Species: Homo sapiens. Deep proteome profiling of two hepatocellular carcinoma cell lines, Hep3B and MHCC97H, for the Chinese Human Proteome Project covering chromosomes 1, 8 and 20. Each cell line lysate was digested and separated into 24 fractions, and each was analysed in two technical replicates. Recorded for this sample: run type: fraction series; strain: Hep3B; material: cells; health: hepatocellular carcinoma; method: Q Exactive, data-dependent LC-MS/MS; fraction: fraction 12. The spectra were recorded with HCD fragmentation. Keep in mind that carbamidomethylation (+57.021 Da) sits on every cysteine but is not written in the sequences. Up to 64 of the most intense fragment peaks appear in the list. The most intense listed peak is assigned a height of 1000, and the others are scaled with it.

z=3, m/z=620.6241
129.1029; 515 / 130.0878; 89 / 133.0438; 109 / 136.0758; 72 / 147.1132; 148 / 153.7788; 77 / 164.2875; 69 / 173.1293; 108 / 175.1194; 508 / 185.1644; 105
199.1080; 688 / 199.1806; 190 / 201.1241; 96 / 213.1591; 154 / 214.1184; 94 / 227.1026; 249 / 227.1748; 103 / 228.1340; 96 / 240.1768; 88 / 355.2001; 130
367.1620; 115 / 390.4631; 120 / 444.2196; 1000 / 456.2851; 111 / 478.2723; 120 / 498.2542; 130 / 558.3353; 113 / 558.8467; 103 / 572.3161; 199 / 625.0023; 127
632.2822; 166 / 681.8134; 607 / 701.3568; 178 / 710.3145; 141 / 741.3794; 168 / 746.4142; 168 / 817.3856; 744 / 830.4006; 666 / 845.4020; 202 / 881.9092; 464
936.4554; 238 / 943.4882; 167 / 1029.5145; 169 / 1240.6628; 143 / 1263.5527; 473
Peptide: PEGTIVCCLEEKPGDR (99%)
Mods: only the fixed ones | Monoisotopic mass: 1858.8553 Da | Precursor error: -2.6 ppm | Bonds covered: 10 of 15 | Source protein: Large ribosomal subunit protein uL2 (RPL8, P62917) | Location: 108-123 | Taxon: Homo sapiens | Precursor neutral mass: 1858.850 Da | Residues whose order the peaks leave open: G3-I5, P13-D15
Fragment annotation: {"y1": 175.1194, "y4": 444.2196, "y5": 572.3161, "y6": 701.3568, "y7": 830.4006, "y8": 943.4882, "y10": 1263.5527, "y10(2+)": 632.2822, "y11(2+)": 681.8134, "y14(2+)": 817.3856, "y15(2+)": 881.9092, "b2": 227.1026, "b5": 498.2542, "b4-18": 367.1620, "a2": 199.1080, "int. IV-28": 185.1644, "int. IV": 213.1591, "int. EKP": 355.2001, "immonium C(cam)": 133.0438}